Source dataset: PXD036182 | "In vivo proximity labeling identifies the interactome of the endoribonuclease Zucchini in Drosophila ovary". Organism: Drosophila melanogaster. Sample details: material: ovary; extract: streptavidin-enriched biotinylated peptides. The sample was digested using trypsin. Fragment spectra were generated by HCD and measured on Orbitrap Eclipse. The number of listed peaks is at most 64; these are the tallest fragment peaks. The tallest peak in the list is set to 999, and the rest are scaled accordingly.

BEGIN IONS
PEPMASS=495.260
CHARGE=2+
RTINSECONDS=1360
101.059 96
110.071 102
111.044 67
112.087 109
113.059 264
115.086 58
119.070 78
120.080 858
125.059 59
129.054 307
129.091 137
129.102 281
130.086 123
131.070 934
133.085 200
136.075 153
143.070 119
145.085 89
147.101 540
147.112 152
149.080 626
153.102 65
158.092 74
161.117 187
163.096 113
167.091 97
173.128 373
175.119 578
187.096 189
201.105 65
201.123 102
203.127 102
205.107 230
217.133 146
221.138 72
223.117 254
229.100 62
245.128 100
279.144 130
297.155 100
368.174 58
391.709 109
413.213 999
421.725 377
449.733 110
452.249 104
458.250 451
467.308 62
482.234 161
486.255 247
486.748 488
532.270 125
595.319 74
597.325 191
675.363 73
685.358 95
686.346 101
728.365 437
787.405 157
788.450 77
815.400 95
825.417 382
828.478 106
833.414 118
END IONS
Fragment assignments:
y_1 175.119
y_3 458.250
y_6^2 421.725
b_2 245.128
b_4 532.270
b_6 815.400
y_1-17 158.092
y_4-17 597.325
y_5-17 728.365
y_6-17 825.417
y_6-17^2 413.213
a_2 217.133
a_6 787.405
parent-18^2 486.255
parent-17^2 486.748
internal PM-28 201.105
internal PM 229.100
immonium R-17 112.087
immonium F 120.080
Best match: FPMRPWR
How sure: 75%
Precursor neutral mass: 988.505 Da